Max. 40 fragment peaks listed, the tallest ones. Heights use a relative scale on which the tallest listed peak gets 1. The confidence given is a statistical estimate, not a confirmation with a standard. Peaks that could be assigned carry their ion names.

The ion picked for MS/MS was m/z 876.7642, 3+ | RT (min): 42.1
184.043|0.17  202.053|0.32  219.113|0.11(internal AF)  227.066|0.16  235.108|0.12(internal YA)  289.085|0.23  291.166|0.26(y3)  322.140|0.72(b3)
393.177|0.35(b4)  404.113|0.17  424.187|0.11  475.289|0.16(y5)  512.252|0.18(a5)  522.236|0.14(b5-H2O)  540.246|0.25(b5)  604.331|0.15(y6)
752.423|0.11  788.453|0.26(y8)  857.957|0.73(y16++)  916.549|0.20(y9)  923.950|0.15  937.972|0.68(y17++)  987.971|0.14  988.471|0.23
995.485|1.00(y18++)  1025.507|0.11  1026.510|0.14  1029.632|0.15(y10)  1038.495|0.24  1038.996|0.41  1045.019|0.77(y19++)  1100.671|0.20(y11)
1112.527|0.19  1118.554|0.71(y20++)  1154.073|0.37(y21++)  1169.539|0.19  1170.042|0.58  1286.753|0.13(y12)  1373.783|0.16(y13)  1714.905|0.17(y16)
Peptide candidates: {"TGYAFVDC[Carbamidomethyl]PDESWALKAIEALSGK": "secure"}
PTMs: carbamidomethylation on C8 | Formula: C118H178N28O38S | Mass error: +4.9 ppm | Share of listed intensity explained: 69% | Organism: Homo sapiens | Residues the ladder does not order: T1-Y3, P9-E11, A17-I18, A20-L21, S22-K24

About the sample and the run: Material from Homo sapiens was analysed. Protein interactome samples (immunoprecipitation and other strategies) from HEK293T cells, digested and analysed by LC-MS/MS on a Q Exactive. Recorded for this sample: strain: HEK293T; material: cells; treatment: MAGED2 R446C bait; genotype: MAGED2 R446C. For digestion, trypsin was used. Precursors were fragmented using HCD.